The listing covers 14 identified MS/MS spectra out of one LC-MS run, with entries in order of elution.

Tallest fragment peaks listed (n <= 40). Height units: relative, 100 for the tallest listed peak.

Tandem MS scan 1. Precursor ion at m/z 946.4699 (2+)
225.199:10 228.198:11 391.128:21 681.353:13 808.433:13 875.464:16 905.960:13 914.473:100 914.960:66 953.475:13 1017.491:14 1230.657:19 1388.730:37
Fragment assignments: y7 681.353; y9 +PP 875.464; y13 1230.657; y15 +GT 1388.730; y17++ +NL 808.433; b3 +M(ox)EN 391.128; b10 1017.491; b10-CH4SO 953.475; parent-CH4SO++ 914.473
What it could be:
- M(ox)ENLGTAGARPPPPPGGEK	90%
Formula: C80H130N24O27S
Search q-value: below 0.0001
Protein: Cell shape determination protein CcmA (MXAN_7475, Q1CVJ5)

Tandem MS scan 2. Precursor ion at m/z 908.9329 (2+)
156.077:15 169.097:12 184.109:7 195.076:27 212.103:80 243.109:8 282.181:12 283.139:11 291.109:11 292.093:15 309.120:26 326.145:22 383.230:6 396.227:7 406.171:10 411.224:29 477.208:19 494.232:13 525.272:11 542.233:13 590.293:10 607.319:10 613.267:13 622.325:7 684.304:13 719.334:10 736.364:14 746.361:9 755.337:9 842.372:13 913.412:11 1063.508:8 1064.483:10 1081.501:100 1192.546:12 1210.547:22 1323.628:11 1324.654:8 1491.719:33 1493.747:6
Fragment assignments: y1 +H 156.077; y2 +S 243.109; y5 +NQG 542.233; y6 +A 613.267; y7 +A 684.304; y8 +A 755.337; y9 +S 842.372; y10 +A 913.412; y12 +PA 1081.501; y13 +E 1210.547; y14 +L 1323.628; y16 +PA 1491.719; y16++ 746.361; b2 +NP 212.103; b3 +N 326.145; b5 +PA 494.232; b6 +L 607.319; b7 +E 736.364; y12-NH3 1064.483; y13-H2O 1192.546; b2-NH3 195.076; b3-NH3 309.120; b4-NH3 406.171; b5-NH3 477.208; b6-NH3 590.293; b7-NH3 719.334; a2 184.109; internal-PA 169.097; internal-PAL 282.181; internal-NPA 283.139; internal-NPAL 396.227; internal-PALE 411.224
What it could be:
- NPNPALEPAASAAANQGSH	99%
Formula: C75H117N25O28
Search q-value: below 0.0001
Protein: Molybdopterin oxidoreductase, iron-sulfur binding subunit (MXAN_6079, Q1CZF9)

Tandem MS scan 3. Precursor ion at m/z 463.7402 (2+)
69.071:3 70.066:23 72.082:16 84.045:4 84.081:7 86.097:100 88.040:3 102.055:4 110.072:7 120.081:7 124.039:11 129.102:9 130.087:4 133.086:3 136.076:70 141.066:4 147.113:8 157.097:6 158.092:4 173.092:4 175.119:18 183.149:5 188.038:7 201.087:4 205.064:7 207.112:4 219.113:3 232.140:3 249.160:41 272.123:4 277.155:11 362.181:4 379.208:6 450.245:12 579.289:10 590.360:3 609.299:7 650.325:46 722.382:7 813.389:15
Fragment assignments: y1 +R 175.119; y2 +G 232.140; y3 +F 379.208; y4 +A 450.245; y5 +E 579.289; y6 +A 650.325; y7 +Y 813.389; b2 +IY 277.155; y1-NH3 158.092; y3-NH3 362.181; a2 249.160; internal-AE-CO 173.092; internal-AE 201.087; internal-AF 219.113; internal-AEA 272.123; immonium E-H2O 84.045; immonium L/I 86.097; immonium E 102.055; immonium F 120.081; immonium Y 136.076
What it could be:
- IYAEAFGR	99%
Formula: C43H63N11O12
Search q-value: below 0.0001
Protein: Protein HflC (hflC, Q1D7J8)

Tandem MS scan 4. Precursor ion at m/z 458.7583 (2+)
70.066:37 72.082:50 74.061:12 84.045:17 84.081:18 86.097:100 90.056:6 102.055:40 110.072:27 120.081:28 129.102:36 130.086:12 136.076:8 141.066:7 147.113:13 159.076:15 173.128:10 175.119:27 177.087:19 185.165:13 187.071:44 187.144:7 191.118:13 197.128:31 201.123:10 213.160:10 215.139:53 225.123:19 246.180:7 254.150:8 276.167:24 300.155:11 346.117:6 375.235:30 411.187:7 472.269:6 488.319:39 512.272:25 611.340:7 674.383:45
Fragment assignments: y1 +R 175.119; y2 +T 276.167; y3 +V 375.235; y4 +L 488.319; y6 +GE 674.383; b3 +ELG 300.155; b2-H2O 225.123; b4-H2O 411.187; a1 102.055; a2 215.139; internal-GE-CO 159.076; internal-VT-CO 173.128; internal-LV-CO 185.165; internal-GE 187.071; internal-VT 201.123; internal-LV 213.160; immonium V 72.082; immonium T 74.061; immonium E-H2O 84.045; immonium L/I 86.097
What it could be:
- ELGELVTR	99%
Formula: C39H69N11O14
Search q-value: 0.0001

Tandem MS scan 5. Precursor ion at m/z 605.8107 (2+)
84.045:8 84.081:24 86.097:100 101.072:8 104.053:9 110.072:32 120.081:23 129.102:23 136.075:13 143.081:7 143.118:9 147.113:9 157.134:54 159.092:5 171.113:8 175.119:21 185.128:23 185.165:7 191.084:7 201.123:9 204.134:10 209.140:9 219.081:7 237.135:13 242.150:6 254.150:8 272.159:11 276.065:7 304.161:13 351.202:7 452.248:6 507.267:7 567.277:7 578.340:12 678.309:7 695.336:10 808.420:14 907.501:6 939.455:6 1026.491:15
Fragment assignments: y1 +K 147.113; y2 +G 204.134; y3 +F 351.202; y4 +T 452.248; y5 +D 567.277; y6 +Q 695.336; y7 +I 808.420; y8 +M 939.455; y9 +S 1026.491; b2 +AL 185.128; b3 +S 272.159; y1-H2O 129.102; y6-NH3 678.309; b3-H2O 254.150; a2 157.134; internal-SM-CO 191.084; internal-LS 201.123; internal-SM 219.081; internal-IQ 242.150; immonium Q-NH3 84.045; immonium K-NH3 84.081; immonium L/I 86.097; immonium Q 101.072; immonium M 104.053; immonium F 120.081
What it could be:
- ALSMIQDTFGK	99%
Formula: C53H87N13O17S
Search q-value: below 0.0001
Protein: Peptidase, M16B family member (MXAN_7497, Q1CVH3)

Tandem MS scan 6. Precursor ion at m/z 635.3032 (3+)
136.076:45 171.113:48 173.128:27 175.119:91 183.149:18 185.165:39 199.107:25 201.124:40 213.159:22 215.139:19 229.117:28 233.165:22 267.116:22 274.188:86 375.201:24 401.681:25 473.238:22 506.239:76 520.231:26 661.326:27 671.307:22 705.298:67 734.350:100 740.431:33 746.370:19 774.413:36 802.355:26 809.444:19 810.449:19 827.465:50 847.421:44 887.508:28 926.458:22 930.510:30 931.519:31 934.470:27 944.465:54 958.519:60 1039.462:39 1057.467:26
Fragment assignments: y1 +R 175.119; y3 +AE 375.201; y4 +M 506.239; y6 +VE 734.350; y7 +L 847.421; y8 +S 934.470; b6 705.298; b7 +P 802.355; b7++ 401.681; b10 +PAS 1057.467; b10-H2O 1039.462; b10-H2O++ 520.231; internal-SL-CO 173.128; internal-LV-CO 185.165; internal-SL 201.124; internal-LV 213.159; internal-VE 229.117; immonium Y 136.076
What it could be:
- YGAHFEPPASLVEMAER	99%
Formula: C85H126N22O26S
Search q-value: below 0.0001
Protein: Fatty oxidation complex, alpha subunit (fadJ, Q1CWX2)

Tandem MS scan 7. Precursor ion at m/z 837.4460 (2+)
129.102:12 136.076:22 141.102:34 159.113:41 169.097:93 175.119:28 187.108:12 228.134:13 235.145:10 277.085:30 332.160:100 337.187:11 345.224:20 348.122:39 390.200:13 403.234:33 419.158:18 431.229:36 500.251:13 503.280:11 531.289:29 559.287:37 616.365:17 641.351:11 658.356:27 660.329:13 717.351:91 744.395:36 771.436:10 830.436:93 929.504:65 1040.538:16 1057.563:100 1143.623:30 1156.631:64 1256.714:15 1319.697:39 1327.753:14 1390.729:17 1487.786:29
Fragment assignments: y1 +R 175.119; y3 +GL 345.224; y5 +GE 531.289; y6 +E 660.329; y7 +G 717.351; y8 +L 830.436; y9 +V 929.504; y10 +Q 1057.563; y11 +V 1156.631; y12 +Y 1319.697; y13 +A 1390.729; y14 +P 1487.786; y14++ 744.395; b2 +SV 187.108; y10-NH3 1040.538; b2-H2O 169.097; b4-H2O 337.187; b5-H2O 500.251; a2 159.113; internal-VQ 228.134; internal-PAY 332.160; internal-VPAY 431.229; internal-PAYVQ 559.287; internal-PAYVQV 658.356; immonium Y 136.076
What it could be:
- SVPAYVQVLGEGEGLR	99%
Formula: C74H120N20O24
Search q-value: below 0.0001
Protein: Small ribosomal subunit protein uS4B (rpsD2, Q1CXF1)

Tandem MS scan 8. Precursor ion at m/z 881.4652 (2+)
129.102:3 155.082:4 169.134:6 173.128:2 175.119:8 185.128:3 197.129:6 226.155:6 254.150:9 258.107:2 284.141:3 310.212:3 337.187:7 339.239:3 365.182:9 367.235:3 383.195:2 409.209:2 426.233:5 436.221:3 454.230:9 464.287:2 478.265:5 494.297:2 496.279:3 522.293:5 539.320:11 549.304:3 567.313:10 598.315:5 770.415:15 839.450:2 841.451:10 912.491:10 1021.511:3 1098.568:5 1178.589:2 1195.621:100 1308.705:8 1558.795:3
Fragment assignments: y1 +R 175.119; y7 770.415; y8 +A 841.451; y9 +A 912.491; y10 +W 1098.568; y11 +P 1195.621; y11++ 598.315; y12 +L 1308.705; b3 +AEG 258.107; b5 +PV 454.230; b6 +L 567.313; y11-NH3 1178.589; b5-H2O 436.221; b6-H2O 549.304; a5 426.233; a6 539.320; internal-GP 155.082; internal-PV-CO 169.134; internal-PV 197.129; internal-GPV 254.150; internal-PW 284.141; internal-PVL 310.212; internal-GPVL 367.235; internal-EGPV 383.195
What it could be:
- AEGPVLPWAAPAVNVDR	99%
Formula: C80H124N22O23
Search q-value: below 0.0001
Protein: Decarboxylase, group II (MXAN_6783, Q1CXH3)

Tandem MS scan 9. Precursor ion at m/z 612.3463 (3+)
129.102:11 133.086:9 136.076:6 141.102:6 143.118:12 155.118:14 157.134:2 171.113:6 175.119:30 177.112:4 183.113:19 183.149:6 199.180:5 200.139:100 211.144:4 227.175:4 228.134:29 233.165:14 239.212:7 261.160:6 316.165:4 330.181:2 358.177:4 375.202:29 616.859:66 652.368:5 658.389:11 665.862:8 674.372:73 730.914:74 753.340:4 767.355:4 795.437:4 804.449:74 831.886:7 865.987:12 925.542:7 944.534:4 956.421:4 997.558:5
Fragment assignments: y1 +R 175.119; y6 658.389; y11++ 616.859; y12++ +D 674.372; y13++ +L 730.914; y14++ +F 804.449; b2 +NL 228.134; b3 +F 375.202; y8-NH3 944.534; y12-NH3++ 665.862; y14-H2O++ 795.437; b3-NH3 358.177; a2 200.139; internal-LF-CO 233.165; internal-LF 261.160
What it could be:
- NLFLDGTLFRPSISVR	90%
Formula: C84H135N23O23
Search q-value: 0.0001
Protein: Lipid A deacylase LpxR family protein (MXAN_3807, Q1D5T4)

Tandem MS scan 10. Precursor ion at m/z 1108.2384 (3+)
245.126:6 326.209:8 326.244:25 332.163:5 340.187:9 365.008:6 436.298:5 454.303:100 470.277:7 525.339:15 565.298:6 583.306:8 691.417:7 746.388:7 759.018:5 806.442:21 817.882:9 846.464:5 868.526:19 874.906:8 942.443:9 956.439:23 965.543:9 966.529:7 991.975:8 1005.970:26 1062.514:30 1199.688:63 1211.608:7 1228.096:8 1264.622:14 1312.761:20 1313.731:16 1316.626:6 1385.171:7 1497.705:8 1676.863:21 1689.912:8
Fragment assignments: y4 454.303; y5 +A 525.339; y8 +PFV 868.526; y11 +PYA 1199.688; y12 +L 1312.761; y26++ 1385.171; b3 +VLL 326.244; b6 +VEH 691.417; b7 +D 806.442; b14 1497.705; b15++ +H 817.882; b17++ +GG 874.906; b18++ +Y 956.439; b19++ +V 1005.970; b20++ +L 1062.514; b23++ +PYA 1228.096; internal-PF 245.126; internal-PYA 332.163
What it could be:
- VLLVEHDGMGPGYEHGGYVLPYAPFVAPPLK	90%
Formula: C158H232N36O41S
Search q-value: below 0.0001
Protein: Desaturase (MXAN_2696, Q1D8W0)

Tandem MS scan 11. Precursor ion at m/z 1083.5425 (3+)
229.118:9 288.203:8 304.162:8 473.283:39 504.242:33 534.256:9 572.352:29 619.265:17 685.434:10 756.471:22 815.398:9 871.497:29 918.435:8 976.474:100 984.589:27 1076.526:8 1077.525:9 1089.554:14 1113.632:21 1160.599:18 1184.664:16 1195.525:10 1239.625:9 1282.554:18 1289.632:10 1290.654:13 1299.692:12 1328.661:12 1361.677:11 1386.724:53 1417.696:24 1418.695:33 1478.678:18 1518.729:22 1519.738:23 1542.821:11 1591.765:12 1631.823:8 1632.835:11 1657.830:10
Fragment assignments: y2 +LR 288.203; y4 +GQ 473.283; y5 +V 572.352; y6 +I 685.434; y7 +A 756.471; y8 +D 871.497; y9 +L 984.589; y10 +E 1113.632; y11 +A 1184.664; y12 +D 1299.692; y13 +S 1386.724; y15 +GV 1542.821; y16 +D 1657.830; b2 +EV 229.118; b11 1195.525; b12 +S 1282.554; b14 +PV 1478.678; b15 +L 1591.765; y27-H2O++ 1417.696; parent-H2O+++ 1077.525
What it could be:
- EVAPERPDEGDSPVLDGVSDAELDAIVGQLR	90%
Formula: C137H222N38O53
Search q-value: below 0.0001
Protein: GYF domain-containing protein (MXAN_2752, Q1D8Q4)

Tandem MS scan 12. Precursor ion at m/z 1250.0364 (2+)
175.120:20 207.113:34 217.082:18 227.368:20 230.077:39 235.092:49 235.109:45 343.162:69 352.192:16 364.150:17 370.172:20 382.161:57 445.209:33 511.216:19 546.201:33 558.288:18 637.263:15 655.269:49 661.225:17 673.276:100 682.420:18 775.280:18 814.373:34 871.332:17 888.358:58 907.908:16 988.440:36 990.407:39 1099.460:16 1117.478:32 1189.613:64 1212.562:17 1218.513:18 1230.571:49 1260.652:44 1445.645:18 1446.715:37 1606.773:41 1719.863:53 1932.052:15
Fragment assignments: y2 +SE 235.092; y3 +F 382.161; b2 +TD 217.082; b8 673.276; b11 +PFA 988.440; b12 +E 1117.478; b13 +I 1230.571; y3-H2O 364.150; b6-H2O 511.216; b8-H2O 655.269; b12-H2O 1099.460; b13-H2O 1212.562; internal-IDN 343.162; internal-PGAGS 370.172; internal-PFAE 445.209; internal-PFAEI 558.288
What it could be:
- TDSPGAGSPFAEISDDDIDNLFSE	90%
Formula: C106H155N25O45
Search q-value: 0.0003
Protein: Gliding motility protein MglB (mglB, Q1DB03)
Further peaks fit a co-eluting peptide: VLDGAILVLC(cam)SVAGVQSQSITVDR [z=2] - y1 175.120; y11 1189.613; y12 1260.652; y15 1606.773; y16 1719.863

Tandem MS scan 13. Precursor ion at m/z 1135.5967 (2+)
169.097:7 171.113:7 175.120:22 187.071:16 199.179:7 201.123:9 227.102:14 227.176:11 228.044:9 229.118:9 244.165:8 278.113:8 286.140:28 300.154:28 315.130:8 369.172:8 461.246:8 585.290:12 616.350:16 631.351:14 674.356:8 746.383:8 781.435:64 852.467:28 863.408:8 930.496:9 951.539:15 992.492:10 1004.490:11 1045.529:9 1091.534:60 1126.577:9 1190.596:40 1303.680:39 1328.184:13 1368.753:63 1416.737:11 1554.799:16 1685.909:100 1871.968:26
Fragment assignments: y1 +R 175.120; y10 1004.490; y11 +S 1091.534; y12 +V 1190.596; y13 +L 1303.680; y17 1685.909; y19 +GE 1871.968; b2 +EG 187.071; b3 +V 286.140; b6 +LGE 585.290; parent-H2O++ 1126.577; internal-PA 169.097; internal-LG 171.113; internal-LL-CO 199.179; internal-EP 227.102; internal-LL 227.176; internal-LGE 300.154
What it could be:
- EGVLGEPATLLVSAESAAELASR	90%
Formula: C97H164N26O36
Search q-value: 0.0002
Protein: histidine kinase (MXAN_0399, Q1DFA3)

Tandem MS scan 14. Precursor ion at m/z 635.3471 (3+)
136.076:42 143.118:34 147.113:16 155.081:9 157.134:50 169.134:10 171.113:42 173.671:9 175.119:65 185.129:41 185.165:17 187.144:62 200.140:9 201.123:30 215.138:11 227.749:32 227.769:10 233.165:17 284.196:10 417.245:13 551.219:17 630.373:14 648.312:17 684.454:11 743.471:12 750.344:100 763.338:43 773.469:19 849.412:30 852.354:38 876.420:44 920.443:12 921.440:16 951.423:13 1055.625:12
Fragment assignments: y1 +R 175.119; y3 +LE 417.245; y6 +DSM 750.344; y7 +V 849.412; y8 +A 920.443; b6 684.454; b11 1055.625
What it could be:
- KVLLMVTAGAAVDSMLER	90%
Formula: C82H146N22O25S2
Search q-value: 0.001
Protein: 6-phosphogluconate dehydrogenase, decarboxylating (gnd, Q1DDR1)

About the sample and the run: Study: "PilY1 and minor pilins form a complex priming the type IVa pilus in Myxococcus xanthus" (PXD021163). The material is from Myxococcus xanthus DK 1622. Recorded for this sample: strain: DK1622 derivative. The protein sample was treated with trypsin for digestion. Analysis was carried out on Q Exactive.